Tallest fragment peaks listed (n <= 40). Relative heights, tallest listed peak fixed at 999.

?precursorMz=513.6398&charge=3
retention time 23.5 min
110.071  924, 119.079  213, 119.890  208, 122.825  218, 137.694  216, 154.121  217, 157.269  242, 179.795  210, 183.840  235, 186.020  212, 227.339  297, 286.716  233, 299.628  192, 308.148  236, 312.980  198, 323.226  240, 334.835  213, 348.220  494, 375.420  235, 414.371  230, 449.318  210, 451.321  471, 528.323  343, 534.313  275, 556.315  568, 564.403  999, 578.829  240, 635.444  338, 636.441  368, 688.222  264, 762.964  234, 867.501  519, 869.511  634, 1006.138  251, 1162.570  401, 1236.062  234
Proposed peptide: [TMTpro]-NHPNHALK[TMTpro]
Estimated probability: 95%
Calculated monoisotopic mass: 1537.8974 Da
Matched intensity: 36%
Bond coverage: 4 of 7
Protein's organism: Rattus norvegicus
Precursor neutral mass: 1537.898 Da
Peaks accounted for: y1+ at 451.32, y2+ at 564.40, y3+ at 635.44, b2+ at 556.32, y5-NH3+ at 869.51, a2+ at 528.32, imm(H) at 110.07

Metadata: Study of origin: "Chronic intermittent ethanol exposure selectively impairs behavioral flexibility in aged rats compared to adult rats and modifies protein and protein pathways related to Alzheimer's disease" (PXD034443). In terms of species, the sample is from Rattus norvegicus. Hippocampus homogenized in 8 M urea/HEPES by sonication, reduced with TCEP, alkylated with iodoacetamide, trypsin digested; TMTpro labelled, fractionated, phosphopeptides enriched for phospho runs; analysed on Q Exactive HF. Sample details: material: hippocampus; time: aged (70 weeks old at start); tmt mix: ethanol gavage and water gavage rats; fraction: 6. The proteins were cleaved with trypsin. Acquired on Q Exactive HF.